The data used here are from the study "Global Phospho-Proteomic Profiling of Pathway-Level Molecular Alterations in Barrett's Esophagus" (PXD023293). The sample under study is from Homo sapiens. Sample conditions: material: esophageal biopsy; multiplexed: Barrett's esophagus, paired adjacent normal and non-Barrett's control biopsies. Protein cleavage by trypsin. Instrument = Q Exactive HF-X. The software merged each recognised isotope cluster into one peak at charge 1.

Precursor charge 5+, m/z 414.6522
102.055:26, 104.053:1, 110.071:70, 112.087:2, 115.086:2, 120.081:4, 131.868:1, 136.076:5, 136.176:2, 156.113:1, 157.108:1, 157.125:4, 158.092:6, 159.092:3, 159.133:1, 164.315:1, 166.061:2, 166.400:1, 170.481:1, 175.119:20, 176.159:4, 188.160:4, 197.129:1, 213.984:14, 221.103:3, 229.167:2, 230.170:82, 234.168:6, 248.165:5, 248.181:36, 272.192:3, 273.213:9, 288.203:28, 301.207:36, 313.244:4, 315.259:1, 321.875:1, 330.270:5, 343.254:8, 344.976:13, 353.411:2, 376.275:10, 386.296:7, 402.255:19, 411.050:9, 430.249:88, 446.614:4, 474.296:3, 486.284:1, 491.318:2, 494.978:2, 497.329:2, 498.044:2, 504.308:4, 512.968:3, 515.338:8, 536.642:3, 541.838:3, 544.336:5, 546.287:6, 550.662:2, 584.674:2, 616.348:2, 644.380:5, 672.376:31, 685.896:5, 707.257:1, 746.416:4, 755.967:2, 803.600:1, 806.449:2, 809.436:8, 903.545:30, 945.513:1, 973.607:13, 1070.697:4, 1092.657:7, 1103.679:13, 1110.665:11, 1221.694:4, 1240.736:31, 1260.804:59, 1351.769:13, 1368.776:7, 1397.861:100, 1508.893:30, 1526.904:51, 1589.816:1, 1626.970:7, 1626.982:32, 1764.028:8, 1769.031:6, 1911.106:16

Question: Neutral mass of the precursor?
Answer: It is 2068.225 Da, since (m/z − 1.00728) × 5 gives that value.

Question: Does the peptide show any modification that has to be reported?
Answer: Yes. What should be reported: a TMT 6/10/11-plex tag on the N-terminus, a TMT 6/10/11-plex tag on K6 and a TMT 6/10/11-plex tag on K7.

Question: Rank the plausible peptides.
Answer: (tmt)-AEIEHK(tmt)K(tmt)EELR
Est. probability: 0.99

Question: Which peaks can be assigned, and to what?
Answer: y1 at 175.119, y2 at 288.203, y4 at 546.287, y5 at 903.545, y6 at 1260.804, y7 at 1397.861, y8 at 1526.904, y10 at 1769.031, b1 at 301.207, b2 at 430.249, b4 at 672.376, b5 at 809.436, y1-H2O at 157.108, y1-NH3 at 158.092, y8-H2O at 1508.893, b9-H2O at 1764.028, a1 at 273.213, a2 at 402.255, a3 at 515.338, a4 at 644.380, precursor-H2O^5+ at 411.050, int K(tmt)EE at 616.348, int K(tmt)K(tmt)EE at 973.607, immonium E at 102.055, immonium H at 110.071, immonium R-NH3 at 112.087, cleaved tag at 230.170